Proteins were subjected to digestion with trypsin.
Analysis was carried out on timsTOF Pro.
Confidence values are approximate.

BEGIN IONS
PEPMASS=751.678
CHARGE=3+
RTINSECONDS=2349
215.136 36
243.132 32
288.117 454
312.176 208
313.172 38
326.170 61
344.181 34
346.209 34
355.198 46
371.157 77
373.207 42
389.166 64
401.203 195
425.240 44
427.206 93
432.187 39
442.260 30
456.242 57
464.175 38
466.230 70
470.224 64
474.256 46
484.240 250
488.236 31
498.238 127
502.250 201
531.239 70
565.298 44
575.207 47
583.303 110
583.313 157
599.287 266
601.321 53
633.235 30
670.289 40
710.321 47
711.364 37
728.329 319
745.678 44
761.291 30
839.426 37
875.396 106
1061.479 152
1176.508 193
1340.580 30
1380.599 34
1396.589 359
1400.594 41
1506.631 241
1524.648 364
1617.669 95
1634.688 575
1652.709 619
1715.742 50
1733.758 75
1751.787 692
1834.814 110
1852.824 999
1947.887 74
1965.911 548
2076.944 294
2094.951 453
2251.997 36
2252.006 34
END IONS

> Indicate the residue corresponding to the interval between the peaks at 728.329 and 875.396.
Gap 147.067: phenylalanine (F), residue mass 147.068.

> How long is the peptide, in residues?
19 residues long.

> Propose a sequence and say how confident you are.
SAELTVQQGYDWFETADHR (confidence 99%)

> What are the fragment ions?
243.132 = internal EL, 288.117 = b(3), 312.176 = y(2), 326.170 = internal ELT-H2O, 344.181 = internal ELT, 373.207 = a(4), 401.203 = b(4), 427.206 = y(3), 464.175 = internal QGYD, 474.256 = a(5), 484.240 = b(5)-H2O, 498.238 = y(4), 502.250 = b(5), 531.239 = y(8)^2, 583.313 = b(6)-H2O, 599.287 = y(5), 601.321 = b(6), 670.289 = y(10)^2, 710.321 = y(6)-H2O, 711.364 = b(7)-H2O, 728.329 = y(6), 745.678 = parent-H2O^3, 839.426 = b(8)-H2O, 875.396 = y(7), 1061.479 = y(8), 1176.508 = y(9), 1396.589 = y(11), 1506.631 = y(12)-H2O, 1524.648 = y(12), 1634.688 = y(13)-H2O, 1652.709 = y(13), 1733.758 = y(14)-H2O, 1751.787 = y(14), 1834.814 = y(15)-H2O, 1852.824 = y(15), 1947.887 = y(16)-H2O, 1965.911 = y(16), 2076.944 = y(17)-H2O, 2094.951 = y(17)

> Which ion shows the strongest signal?
The peak at m/z 1852.824 is the ion y(15), which here means the last 15 residues (TVQQGYDWFETADHR), charge 1+.